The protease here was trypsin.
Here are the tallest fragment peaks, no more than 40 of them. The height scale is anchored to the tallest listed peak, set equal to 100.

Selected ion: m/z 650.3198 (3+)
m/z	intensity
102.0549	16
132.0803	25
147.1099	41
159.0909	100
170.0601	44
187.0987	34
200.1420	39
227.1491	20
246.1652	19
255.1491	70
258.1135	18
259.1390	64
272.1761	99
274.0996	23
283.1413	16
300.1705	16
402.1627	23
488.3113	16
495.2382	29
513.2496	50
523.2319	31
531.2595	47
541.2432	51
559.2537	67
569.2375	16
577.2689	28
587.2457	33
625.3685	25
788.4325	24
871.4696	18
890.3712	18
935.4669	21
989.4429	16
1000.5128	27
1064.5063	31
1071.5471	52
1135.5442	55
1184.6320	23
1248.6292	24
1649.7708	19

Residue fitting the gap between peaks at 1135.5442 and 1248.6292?
Observed 113.0850, residue mass 113.0841, matched to leucine or isoleucine (L/I).

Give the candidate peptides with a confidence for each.
WLSGEQLAEM(ox)YHELVK
Posterior probability: 99%

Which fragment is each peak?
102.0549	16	immonium E
132.0803	25	none
147.1099	41	y1+
159.0909	100	immonium W
170.0601	44	none
187.0987	34	none
200.1420	39	none
227.1491	20	none
246.1652	19	none
255.1491	70	none
258.1135	18	none
259.1390	64	none
272.1761	99	a2+
274.0996	23	none
283.1413	16	none
300.1705	16	b2+
402.1627	23	int. SGEQ
488.3113	16	y4+
495.2382	29	none
513.2496	50	none
523.2319	31	none
531.2595	47	none
541.2432	51	none
559.2537	67	none
569.2375	16	none
577.2689	28	none
587.2457	33	none
625.3685	25	y5+
788.4325	24	y6+
871.4696	18	y7-CH4SO+
890.3712	18	none
935.4669	21	y7+
989.4429	16	none
1000.5128	27	y8-CH4SO+
1064.5063	31	y8+
1071.5471	52	y9-CH4SO+
1135.5442	55	y9+
1184.6320	23	y10-CH4SO+
1248.6292	24	y10+
1649.7708	19	y14+

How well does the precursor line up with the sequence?
Theoretical m/z 650.3206; mass error -1.3 ppm.

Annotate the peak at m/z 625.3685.
m/z 625.3685 is identified as y5+, representing the last 5 residues (HELVK), charge 1+.

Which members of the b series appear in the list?
b2.